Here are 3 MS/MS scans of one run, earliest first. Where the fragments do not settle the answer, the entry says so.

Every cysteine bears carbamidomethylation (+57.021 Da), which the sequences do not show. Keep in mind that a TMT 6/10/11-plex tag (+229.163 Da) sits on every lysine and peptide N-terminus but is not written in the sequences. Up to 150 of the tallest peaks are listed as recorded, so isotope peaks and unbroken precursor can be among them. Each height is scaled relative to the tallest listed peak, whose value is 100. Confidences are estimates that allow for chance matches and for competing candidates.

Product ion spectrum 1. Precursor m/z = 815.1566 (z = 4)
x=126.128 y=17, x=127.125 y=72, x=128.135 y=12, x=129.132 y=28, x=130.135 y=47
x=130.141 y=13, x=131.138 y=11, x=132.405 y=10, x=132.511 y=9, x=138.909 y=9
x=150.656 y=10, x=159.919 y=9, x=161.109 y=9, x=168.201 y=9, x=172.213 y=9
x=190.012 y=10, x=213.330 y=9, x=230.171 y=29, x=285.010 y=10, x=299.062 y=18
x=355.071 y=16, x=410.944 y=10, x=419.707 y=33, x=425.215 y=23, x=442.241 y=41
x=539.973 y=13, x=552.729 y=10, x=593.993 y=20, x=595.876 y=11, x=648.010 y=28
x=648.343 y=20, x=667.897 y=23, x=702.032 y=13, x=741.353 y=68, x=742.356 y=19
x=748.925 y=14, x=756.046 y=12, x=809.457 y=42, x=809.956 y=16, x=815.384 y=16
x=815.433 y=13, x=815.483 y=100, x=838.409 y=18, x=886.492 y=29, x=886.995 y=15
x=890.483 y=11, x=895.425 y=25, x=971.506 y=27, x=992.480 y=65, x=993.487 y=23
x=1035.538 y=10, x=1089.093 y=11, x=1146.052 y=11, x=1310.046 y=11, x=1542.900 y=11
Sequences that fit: none found

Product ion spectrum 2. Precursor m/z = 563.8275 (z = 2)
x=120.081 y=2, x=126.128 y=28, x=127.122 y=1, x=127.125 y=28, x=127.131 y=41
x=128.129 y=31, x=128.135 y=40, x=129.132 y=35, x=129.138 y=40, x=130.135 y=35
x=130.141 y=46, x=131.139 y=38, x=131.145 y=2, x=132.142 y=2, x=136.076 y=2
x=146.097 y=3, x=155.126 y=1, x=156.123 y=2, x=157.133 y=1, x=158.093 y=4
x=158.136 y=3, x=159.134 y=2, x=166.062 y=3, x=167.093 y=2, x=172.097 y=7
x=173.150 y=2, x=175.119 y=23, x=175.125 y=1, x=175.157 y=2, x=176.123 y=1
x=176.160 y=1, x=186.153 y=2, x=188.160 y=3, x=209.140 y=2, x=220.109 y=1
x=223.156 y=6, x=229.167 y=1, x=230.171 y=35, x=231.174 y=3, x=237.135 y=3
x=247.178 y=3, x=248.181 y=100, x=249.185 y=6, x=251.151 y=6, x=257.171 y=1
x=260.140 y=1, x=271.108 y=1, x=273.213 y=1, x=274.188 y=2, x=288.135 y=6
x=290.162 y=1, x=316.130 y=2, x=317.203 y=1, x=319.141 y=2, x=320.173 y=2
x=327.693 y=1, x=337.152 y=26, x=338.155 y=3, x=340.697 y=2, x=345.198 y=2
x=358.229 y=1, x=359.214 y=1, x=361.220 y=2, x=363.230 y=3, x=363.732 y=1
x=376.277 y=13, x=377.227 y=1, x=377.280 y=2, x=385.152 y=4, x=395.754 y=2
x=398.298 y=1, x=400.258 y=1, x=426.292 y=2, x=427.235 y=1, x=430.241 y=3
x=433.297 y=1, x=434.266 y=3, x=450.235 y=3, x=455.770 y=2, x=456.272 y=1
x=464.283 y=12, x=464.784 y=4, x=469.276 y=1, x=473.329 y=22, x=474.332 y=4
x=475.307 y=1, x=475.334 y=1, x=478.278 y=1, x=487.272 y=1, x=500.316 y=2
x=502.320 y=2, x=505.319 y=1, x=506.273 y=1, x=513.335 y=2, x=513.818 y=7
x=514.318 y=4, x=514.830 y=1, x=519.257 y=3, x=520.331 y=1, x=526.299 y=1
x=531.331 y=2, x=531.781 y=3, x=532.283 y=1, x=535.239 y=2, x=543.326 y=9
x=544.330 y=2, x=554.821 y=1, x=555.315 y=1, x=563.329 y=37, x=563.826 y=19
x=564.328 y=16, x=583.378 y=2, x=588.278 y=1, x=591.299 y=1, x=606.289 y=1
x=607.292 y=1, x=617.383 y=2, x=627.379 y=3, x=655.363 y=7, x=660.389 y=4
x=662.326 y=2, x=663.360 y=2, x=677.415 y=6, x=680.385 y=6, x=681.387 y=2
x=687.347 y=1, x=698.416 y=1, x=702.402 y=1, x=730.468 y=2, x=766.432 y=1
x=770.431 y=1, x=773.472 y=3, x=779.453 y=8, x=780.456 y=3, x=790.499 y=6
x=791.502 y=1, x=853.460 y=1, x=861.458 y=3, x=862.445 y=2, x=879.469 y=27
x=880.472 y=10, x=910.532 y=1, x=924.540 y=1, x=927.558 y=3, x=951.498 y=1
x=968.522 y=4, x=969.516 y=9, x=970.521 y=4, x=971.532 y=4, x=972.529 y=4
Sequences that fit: no confident match

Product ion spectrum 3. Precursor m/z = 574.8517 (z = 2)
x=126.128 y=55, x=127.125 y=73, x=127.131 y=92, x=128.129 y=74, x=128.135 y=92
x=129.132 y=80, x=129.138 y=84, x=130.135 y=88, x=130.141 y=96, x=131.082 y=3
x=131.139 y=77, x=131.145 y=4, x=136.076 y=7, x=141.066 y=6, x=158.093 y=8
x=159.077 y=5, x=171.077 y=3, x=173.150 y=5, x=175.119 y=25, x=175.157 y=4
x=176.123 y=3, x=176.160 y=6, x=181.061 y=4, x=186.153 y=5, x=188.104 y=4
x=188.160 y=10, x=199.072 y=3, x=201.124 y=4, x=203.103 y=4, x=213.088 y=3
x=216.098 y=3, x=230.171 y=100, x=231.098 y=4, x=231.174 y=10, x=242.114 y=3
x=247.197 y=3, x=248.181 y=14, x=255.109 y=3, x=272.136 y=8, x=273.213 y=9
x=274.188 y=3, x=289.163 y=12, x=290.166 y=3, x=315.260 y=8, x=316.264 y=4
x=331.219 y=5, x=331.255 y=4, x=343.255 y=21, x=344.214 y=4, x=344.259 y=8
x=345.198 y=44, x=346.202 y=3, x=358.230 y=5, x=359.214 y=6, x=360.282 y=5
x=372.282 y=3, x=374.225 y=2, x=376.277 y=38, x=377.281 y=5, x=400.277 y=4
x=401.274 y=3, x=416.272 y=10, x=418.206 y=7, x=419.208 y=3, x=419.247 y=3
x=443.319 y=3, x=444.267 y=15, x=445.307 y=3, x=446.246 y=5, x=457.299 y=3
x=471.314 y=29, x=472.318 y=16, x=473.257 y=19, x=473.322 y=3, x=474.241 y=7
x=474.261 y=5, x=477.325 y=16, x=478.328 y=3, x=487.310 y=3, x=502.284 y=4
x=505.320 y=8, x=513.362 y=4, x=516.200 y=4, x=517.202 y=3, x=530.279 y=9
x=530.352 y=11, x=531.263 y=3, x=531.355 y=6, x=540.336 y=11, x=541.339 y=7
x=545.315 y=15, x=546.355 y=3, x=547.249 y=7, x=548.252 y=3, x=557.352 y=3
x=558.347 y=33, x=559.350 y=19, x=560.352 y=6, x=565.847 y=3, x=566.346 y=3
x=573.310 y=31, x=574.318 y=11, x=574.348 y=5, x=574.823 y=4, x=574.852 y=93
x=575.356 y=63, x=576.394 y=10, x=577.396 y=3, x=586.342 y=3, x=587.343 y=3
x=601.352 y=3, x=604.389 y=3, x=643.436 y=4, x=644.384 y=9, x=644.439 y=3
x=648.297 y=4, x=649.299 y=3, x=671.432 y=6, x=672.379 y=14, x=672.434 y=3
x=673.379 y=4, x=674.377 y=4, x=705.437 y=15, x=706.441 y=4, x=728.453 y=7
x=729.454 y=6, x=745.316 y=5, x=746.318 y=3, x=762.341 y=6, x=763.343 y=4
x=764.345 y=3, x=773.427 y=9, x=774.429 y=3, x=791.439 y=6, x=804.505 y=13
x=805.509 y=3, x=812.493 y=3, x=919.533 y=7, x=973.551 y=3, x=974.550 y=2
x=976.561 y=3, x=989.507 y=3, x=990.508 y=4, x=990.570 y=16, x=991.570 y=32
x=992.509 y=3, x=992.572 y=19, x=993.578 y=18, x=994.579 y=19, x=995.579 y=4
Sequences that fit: unidentified

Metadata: The sample analysed here came from Mus musculus. Conditions of this sample: material: spinal cord, Triton X-100 insoluble fraction; extract: 0.5% Triton X-100 insoluble fraction. Proteolysis was carried out with trypsin. Acquired on Orbitrap Fusion Lumos.